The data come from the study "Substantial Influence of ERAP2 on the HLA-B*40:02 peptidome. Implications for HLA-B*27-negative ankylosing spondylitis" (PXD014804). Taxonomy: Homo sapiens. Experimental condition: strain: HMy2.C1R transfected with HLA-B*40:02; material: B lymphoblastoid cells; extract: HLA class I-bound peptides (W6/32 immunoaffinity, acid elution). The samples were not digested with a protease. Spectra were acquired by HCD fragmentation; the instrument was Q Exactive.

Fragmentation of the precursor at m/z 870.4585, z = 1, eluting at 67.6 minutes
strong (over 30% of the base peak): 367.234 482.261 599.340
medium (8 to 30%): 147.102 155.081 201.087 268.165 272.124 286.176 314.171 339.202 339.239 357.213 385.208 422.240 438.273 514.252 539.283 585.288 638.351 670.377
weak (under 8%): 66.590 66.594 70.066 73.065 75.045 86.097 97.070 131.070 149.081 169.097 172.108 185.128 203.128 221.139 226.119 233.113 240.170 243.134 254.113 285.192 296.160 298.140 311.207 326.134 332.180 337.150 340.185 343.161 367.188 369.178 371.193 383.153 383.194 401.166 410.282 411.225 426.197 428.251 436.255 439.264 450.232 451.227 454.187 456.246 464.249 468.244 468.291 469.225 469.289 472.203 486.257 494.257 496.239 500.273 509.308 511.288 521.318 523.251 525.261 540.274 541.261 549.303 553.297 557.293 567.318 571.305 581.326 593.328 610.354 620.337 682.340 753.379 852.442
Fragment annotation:
233.11	y2
332.18	y3
599.34	y6
670.38	y7
201.09	b2
272.12	b3
369.18	b4
426.20	b5
539.28	b6
638.35	b7
753.38	b8
314.17	y3-18
581.33	y6-18
620.34	b7-18
511.29	a6
610.35	a7
852.44	precursor-18
226.12	int. APG
268.17	int. PGL
298.14	int. EAP
339.20	int. APGL
367.23	int. PGLV
385.21	int. GLVD
482.26	int. PGLVD
70.07	immonium P
86.10	immonium L/I
Interpretation: AEAPGLVDV - 99%
Theoretical neutral mass: 869.4494 Da
Explained intensity: 54%
Backbone bonds with an ion: 7 of 8
Protein's organism: Homo sapiens
Order not shown by the fragments: A1-E2